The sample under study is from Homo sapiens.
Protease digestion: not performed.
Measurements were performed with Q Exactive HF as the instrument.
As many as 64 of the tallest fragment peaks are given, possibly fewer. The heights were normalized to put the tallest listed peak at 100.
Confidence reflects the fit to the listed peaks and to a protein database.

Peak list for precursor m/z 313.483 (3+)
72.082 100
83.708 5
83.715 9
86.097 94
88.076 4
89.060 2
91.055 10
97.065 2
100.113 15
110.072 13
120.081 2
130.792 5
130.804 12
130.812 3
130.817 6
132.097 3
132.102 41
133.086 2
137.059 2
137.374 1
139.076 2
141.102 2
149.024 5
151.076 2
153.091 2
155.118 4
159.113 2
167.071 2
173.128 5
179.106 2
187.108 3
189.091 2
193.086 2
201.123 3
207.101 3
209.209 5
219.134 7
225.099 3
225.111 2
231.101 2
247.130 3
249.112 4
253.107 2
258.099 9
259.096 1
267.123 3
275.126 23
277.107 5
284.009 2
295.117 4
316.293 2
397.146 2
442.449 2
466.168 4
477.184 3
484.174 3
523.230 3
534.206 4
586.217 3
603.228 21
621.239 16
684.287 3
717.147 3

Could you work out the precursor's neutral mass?
937.427 Da; that is (m/z − 1.00728) times 3.

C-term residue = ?
It is leucine or isoleucine (L/I).

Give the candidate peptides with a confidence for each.
HHSDGSVSL, confident

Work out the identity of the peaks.
72.082: imm(V), 86.097: imm(L/I), 132.102: y1, 275.126: b2, 603.228: b6-H2O, 621.239: b6, 110.072: imm(H), 219.134: y2, 534.206: b5, 225.099: HS internal, 187.108: SV internal, 247.130: a2, 201.123: y2-H2O, 477.184: b4, 397.146: HSDG internal, 159.113: SV-CO internal

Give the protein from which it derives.
Tapasin (TAPBP, O15533), residues 354 to 362.

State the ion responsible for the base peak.
The ion at m/z 72.082 is imm(V), corresponding to the immonium ion of valine.